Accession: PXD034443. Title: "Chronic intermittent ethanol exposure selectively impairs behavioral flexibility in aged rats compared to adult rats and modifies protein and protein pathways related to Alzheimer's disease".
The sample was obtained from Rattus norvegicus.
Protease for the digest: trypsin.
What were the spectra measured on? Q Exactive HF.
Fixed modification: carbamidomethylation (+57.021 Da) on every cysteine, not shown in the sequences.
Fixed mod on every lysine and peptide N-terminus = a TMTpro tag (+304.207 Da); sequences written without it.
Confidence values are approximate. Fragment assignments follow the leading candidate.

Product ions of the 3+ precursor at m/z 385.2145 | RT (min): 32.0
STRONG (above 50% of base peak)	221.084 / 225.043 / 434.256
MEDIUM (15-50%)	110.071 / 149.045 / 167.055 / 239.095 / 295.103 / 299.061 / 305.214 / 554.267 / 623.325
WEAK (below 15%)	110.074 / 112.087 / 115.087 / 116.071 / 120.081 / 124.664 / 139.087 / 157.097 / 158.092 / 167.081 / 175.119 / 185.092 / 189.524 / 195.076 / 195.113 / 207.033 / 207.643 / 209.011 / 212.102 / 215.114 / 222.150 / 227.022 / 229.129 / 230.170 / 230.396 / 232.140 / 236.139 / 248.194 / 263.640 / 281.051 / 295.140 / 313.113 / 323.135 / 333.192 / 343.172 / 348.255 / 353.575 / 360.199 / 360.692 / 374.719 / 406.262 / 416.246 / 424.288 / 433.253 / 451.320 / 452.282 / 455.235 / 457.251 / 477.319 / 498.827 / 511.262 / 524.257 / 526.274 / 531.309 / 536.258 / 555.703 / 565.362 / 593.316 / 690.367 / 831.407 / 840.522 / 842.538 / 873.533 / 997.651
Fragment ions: [(112.087, "R-NH3 immonium"), (158.092, "y1-NH3+"), (175.119, "y1+"), (215.114, "y2-NH3+"), (229.129, "y4++"), (232.140, "y2+"), (263.640, "y5++"), (295.140, "internal-S(-18.01)PQ"), (305.214, "cleaved tag"), (343.172, "y3-NH3+"), (360.199, "y3+"), (360.692, "y7++"), (406.262, "a1+"), (434.256, "b1+"), (457.251, "y4+"), (526.274, "y5+"), (531.309, "b2+"), (623.325, "y6+")]
Likeliest peptide: EPPS(-18.01)PQGR
Chance of being right: 0.90
Formula: C44[13C]7H81N13[15N]2O15 | Theoretical neutral mass: 1152.6212 Da | Error: +0.4 ppm | Share of listed intensity explained: 28% | Bond coverage: 7 of 7 | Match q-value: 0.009 | Organism: Rattus norvegicus | Observed mass: 1152.622 Da